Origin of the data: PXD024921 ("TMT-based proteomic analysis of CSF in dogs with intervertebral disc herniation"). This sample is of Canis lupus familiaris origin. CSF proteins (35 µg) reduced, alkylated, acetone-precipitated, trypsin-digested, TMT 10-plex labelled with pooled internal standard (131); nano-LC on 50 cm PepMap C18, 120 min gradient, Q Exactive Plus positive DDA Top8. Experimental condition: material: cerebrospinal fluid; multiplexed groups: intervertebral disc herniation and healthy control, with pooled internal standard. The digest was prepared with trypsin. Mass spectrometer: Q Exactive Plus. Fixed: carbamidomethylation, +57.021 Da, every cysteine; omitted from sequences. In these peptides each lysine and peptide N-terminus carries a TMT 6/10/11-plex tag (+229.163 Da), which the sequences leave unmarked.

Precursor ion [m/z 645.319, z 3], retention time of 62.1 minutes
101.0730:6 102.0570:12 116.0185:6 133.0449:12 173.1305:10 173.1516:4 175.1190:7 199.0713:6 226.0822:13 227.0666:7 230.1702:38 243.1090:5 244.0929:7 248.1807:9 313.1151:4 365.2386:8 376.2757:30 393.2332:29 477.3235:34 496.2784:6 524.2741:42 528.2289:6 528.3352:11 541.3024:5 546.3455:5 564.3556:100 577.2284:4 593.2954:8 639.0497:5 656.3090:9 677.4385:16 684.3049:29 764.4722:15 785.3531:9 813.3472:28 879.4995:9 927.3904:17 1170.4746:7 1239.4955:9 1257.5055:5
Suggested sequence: YMCENQDSISTK (99%)
Modifications: only the fixed ones
Backbone bonds with an ion: 11 of 11
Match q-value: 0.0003
Source protein: Albumin (ALB, P49822)
Protein's organism: Canis lupus
Measured neutral mass: 1932.935 Da
Order not fixed by the main ion series: none
Fragment ions: [(226.0822, "int(EN-H2O)"), (230.1702, "intact tag"), (243.1090, "int(NQ)"), (244.0929, "int(EN)"), (365.2386, "a1"), (376.2757, "y1"), (393.2332, "b1"), (477.3235, "y2"), (496.2784, "a2"), (524.2741, "b2"), (546.3455, "y3-H2O"), (564.3556, "y3"), (656.3090, "a3"), (677.4385, "y4"), (684.3049, "b3"), (764.4722, "y5"), (785.3531, "a4"), (813.3472, "b4"), (879.4995, "y6"), (927.3904, "b5"), (1170.4746, "b7"), (1239.4955, "b8-H2O"), (1257.5055, "b8")]